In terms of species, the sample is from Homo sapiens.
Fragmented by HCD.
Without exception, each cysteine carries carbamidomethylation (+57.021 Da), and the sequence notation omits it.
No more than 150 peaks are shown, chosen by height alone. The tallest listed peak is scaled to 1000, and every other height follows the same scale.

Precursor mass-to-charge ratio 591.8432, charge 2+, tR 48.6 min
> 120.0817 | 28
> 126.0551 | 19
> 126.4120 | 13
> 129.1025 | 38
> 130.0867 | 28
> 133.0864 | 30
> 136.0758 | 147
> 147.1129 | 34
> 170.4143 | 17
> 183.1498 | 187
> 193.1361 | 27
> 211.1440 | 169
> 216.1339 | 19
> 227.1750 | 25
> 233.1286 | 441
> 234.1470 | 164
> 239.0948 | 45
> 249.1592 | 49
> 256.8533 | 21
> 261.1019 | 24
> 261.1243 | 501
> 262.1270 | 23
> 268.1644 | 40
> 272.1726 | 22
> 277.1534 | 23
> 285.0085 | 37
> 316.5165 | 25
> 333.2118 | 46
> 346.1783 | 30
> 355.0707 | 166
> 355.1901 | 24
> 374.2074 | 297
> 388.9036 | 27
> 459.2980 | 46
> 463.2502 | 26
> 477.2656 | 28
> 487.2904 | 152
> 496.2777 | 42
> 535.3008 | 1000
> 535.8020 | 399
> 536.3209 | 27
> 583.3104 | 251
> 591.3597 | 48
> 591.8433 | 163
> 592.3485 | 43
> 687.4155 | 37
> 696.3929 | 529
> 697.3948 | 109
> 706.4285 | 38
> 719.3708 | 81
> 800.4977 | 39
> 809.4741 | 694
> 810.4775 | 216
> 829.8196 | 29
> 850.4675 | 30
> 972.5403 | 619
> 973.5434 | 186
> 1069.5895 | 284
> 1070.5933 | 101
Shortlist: {"IPYIISYVSK": "99%"}
PTMs: none
Formula: C58H91N11O15
Theoretical neutral mass: 1181.6696 Da
Share of listed intensity explained: 89%
Organism: Homo sapiens
Labelled peaks: 147.1129 is y1, 234.1470 is y2, 333.2118 is y3, 496.2777 is y4, 583.3104 is y5, 696.3929 is y6, 809.4741 is y7, 972.5403 is y8, 1069.5895 is y9, 535.3008 is y9^2, 211.1440 is b2, 374.2074 is b3, 487.2904 is b4, 687.4155 is b6, 850.4675 is b7, 129.1025 is y1-H2O, 130.0867 is y1-NH3, 216.1339 is y2-H2O, 193.1361 is b2-H2O, 183.1498 is a2, 459.2980 is a4, 591.8433 is precursor^2, 227.1750 is int II, 233.1286 is int PY-CO, 249.1592 is int YI-CO, 261.1243 is int PY, 277.1534 is int YI, 136.0758 is Y immonium, 262.1270 is int PY iso1, 535.8020 is y9^2 iso1, 592.3485 is precursor^2 iso1, 697.3948 is y6 iso1, 810.4775 is y7 iso1, 973.5434 is y8 iso1, 1070.5933 is y9 iso1